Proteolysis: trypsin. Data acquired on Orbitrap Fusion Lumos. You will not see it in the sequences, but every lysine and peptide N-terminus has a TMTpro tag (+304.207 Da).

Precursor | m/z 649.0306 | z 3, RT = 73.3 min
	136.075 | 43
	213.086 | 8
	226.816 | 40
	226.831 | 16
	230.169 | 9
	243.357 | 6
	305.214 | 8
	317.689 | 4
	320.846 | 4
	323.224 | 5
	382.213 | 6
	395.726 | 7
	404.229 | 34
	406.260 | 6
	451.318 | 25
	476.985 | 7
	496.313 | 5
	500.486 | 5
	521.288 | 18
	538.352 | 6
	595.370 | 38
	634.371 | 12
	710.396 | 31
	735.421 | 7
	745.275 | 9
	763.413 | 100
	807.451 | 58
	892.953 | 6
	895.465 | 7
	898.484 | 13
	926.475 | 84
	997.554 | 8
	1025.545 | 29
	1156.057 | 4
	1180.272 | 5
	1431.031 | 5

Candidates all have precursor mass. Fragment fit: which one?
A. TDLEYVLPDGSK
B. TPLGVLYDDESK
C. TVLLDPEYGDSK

Option A, TDLEYVLPDGSK. Matches (b and y ions) = 12 for A, 3 for B and 4 for C.

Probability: 99%
Ion assignments: y1 +K (451.318), y2 +S (538.352), y3 +G (595.370), y4 +D (710.396), y5 +P (807.451), y5^2+ (404.229), b1 +T (406.260), b2 +D (521.288), b3 +L (634.371), b4 +E (763.413), b5 +Y (926.475), b6 +V (1025.545), a4 (735.421), a5 (898.484), a6 (997.554), internal PD (213.086), Y immonium (136.075), whole tag (305.214)